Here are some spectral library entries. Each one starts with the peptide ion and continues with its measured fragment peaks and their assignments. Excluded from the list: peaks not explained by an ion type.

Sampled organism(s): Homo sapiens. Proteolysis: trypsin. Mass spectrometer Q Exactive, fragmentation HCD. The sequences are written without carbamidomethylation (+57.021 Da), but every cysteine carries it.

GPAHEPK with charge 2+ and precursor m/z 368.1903
70.066, 100.00 immonium P / 84.045, 12.63 immonium E-H2O / 84.081, 99.84 immonium K-NH3 / 101.107, 8.25 immonium K / 102.055, 11.10 immonium E / 110.072, 35.31 immonium H
127.086, 74.07 a2 / 129.102, 89.14 y1-H2O / 130.086, 15.78 y1-NH3 / 147.113, 34.22 y1 / 155.081, 52.02 b2 / 169.096, 3.13 int(PA)
198.124, 4.11 a3 / 208.107, 2.70 b3-H2O / 209.103, 7.98 int(AH) / 226.118, 13.06 b3 / 226.155, 16.12 y2-H2O / 244.165, 93.18 y2
249.099, 2.52 int(HE-H2O) / 267.108, 20.52 int(HE) / 291.158, 4.25 y5++ / 330.677, 2.80 y6-H2O++ / 335.182, 4.63 a4 / 338.147, 24.11 int(AHE)
339.681, 47.86 y6++ / 355.197, 17.99 y3-H2O / 359.185, 12.48 p-H2O++ / 363.175, 9.34 b4 / 373.208, 4.42 y3 / 464.223, 16.31 a5
474.208, 3.59 b5-H2O / 492.219, 63.16 b5 / 510.267, 20.00 y4 / 581.303, 44.33 y5
P(correct): 90%

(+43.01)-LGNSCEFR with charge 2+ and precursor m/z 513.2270
84.045, 1.47 immonium E-H2O / 86.097, 89.40 immonium L/I / 87.056, 7.86 immonium N / 102.055, 1.98 immonium E / 120.081, 4.28 immonium F / 129.102, 90.97 a1
157.097, 34.40 b1 / 172.071, 2.38 int(GN) / 174.087, 1.36 int(NS-CO) / 175.119, 12.21 y1 / 202.082, 2.92 int(NS) / 214.118, 6.74 b2
259.103, 2.65 int(GNS) / 305.161, 1.07 y2-NH3 / 311.134, 1.41 b3-NH3 / 322.187, 14.60 y2 / 328.160, 1.64 b3 / 340.642, 1.54 y5-H2O++
349.650, 2.13 y5++ / 397.666, 5.64 y6-H2O++ / 406.670, 2.85 y6++ / 415.193, 2.02 b4 / 426.175, 1.89 y7-H2O++ / 426.672, 2.62 y7-NH3++
433.218, 1.44 y3-H2O / 451.230, 10.24 y3 / 594.234, 1.30 y4-NH3 / 611.260, 19.18 y4 / 680.280, 2.78 y5-H2O / 698.291, 34.03 y5
794.324, 1.26 y6-H2O / 795.307, 5.52 y6-NH3 / 812.334, 20.63 y6 / 852.330, 31.37 y7-NH3 / 869.356, 100.00 y7
P(correct): 85%